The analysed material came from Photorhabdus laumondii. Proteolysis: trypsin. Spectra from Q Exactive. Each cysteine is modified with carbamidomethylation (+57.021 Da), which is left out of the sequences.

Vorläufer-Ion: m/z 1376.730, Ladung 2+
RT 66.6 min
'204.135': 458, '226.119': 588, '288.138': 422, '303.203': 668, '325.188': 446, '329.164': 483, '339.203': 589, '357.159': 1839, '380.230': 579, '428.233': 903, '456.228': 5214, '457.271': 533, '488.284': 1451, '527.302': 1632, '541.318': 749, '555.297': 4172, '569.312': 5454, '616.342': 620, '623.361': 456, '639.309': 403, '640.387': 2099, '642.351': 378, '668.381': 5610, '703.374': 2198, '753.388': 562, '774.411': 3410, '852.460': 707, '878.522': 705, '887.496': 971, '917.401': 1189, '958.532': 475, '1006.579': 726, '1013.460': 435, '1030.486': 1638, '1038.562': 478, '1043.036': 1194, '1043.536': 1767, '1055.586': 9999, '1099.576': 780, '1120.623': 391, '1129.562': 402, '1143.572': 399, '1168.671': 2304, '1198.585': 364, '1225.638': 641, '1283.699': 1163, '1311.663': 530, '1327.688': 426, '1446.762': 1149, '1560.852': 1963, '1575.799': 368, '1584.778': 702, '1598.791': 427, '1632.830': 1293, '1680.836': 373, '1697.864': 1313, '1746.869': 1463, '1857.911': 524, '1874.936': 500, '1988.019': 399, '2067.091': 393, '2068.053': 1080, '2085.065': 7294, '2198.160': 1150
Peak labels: y2 +GK (204.135); y3 +V (303.203); y5 +GQ (488.284); y6 +Q (616.342); y7 +S (703.374); y8 +A (774.411); y9 +I (887.496); y10 +A (958.532); y11 +P (1055.586); y12 +I (1168.671); y13 +D (1283.699); y13++ (642.351); y14 +Y (1446.762); y15 +E (1575.799); y16 +G (1632.830); y17 +N (1746.869); y18 +Q (1874.936); y19 +L (1988.019); y20 +P (2085.065); y20++ (1043.036); y21 +L (2198.160); y21++ (1099.576); b4 (325.188); b5 +M (456.228); b6 +V (555.297); b7 +L (668.381); b9 +PL (878.522); b10 +Q (1006.579); b11 +N (1120.623); b15 (1584.778); b16 +I (1697.864); y11-NH3 (1038.562); y18-NH3 (1857.911); y20-NH3 (2068.053); b16-NH3 (1680.836); a5 (428.233); a6 (527.302); a7 (640.387); int(PAG) (226.119); int(GMV) (288.138); int(PLQ) (339.203); int(PAGM) (357.159); int(PAGMVL) (569.312); int(PLQNGE) (639.309); y20++ isotope (1043.536)
Proposed peptide: VPAGMVLPLQNGEYDIPAIASQGQVGK (fairly confident)
Elemental formula: C122H198N32O38S
Calculated mass: 2751.4266 Da
Matched intensity: 86%
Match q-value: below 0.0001
Species: Photorhabdus laumondii
Measured neutral mass: 2751.445 Da
Residues the ladder does not order: V1-G4, G23-Q24, G26-K27